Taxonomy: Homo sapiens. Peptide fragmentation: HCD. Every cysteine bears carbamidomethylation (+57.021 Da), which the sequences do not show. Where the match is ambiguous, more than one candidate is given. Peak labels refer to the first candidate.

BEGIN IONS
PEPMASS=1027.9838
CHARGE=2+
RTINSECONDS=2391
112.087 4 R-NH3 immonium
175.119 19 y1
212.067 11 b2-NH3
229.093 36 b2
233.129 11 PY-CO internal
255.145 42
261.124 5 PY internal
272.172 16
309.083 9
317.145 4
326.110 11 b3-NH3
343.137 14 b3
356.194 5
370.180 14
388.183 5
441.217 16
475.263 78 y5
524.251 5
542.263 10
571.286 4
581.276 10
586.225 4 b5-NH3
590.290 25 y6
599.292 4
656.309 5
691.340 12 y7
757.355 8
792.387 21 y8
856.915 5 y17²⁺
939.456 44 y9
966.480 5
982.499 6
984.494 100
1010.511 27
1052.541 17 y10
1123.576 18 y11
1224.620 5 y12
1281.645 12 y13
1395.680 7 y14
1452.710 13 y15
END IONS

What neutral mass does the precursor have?
Applying (m/z − 1.00728) × 2 yields 2053.953 Da.

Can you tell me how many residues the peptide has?
20 residues.

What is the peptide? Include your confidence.
NNNPYGNGTAIFTTN(+0.98)GATAR
How sure: 99%
Also possible: none in contention

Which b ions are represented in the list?
b2 and b3.

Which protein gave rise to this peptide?
Methylmalonate-semialdehyde/malonate-semialdehyde dehydrogenase [acylating], mitochondrial (ALDH6A1, Q02252), residues 439 to 458.

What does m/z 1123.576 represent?
The peak at m/z 1123.576 is assigned to y11, which represents the last 11 residues (AIFTTNGATAR), charge 1+.

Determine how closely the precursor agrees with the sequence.
The calculated m/z is 1027.9799, so the error is +3.7 ppm.